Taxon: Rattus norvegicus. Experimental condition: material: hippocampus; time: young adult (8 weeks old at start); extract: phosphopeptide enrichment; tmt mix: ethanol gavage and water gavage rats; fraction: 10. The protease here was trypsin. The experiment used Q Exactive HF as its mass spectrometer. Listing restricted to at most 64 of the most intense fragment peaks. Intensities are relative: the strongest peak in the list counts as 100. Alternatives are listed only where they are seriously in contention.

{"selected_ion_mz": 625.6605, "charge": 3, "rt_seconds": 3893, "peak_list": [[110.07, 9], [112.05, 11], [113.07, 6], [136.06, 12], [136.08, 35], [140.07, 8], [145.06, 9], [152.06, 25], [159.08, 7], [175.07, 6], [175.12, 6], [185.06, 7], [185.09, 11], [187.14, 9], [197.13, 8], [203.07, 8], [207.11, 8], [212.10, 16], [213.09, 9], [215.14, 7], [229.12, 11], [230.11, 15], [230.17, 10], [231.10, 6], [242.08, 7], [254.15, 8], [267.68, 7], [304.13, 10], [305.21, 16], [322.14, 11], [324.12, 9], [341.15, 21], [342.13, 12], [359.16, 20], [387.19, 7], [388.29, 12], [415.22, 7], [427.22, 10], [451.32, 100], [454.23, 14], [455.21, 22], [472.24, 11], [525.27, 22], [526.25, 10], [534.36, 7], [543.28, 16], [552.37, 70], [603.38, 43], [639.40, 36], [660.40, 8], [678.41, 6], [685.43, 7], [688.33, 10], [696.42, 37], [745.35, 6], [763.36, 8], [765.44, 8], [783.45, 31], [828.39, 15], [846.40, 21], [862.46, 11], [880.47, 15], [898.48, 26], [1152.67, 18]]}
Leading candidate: QTEIAYGTLDSGSTK[TMTpro], 0.99
PTMs: a TMTpro tag on K15
Elemental formula: C74[13C]7H132N18[15N]2O30
Error: +0.2 ppm
Share of listed intensity explained: 74%
Bond coverage: 11 of 14
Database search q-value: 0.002
Order not fixed by the main ion series: Q1-T2, Y6-G7, T8-L9
Annotation:
136.08,imm. Y
145.06,int. SG
159.08,int. GT
175.07,int. DS-CO
185.06,int. DS-H2O
187.14,int. TL-CO
197.13,int. TL-H2O
203.07,int. DS
212.10,b2-H2O
213.09,b2-NH3
215.14,int. TL
229.12,int. LD
230.11,b2
231.10,int. TE
267.68,y2-H2O++
304.13,int. YGT-H2O
305.21,whole tag
322.14,int. YGT
341.15,b3-H2O
342.13,b3-NH3
359.16,b3
387.19,int. GTLD
415.22,int. TEIA
451.32,y1
454.23,b4-H2O
455.21,b4-NH3
472.24,b4
525.27,b5-H2O
526.25,b5-NH3
534.36,y2-H2O
543.28,b5
552.37,y2
639.40,y3
678.41,y4-H2O
688.33,b6-H2O
696.42,y4
745.35,b7-H2O
763.36,b7
765.44,y5-H2O
783.45,y5
846.40,b8-H2O
880.47,y6-H2O
898.48,y6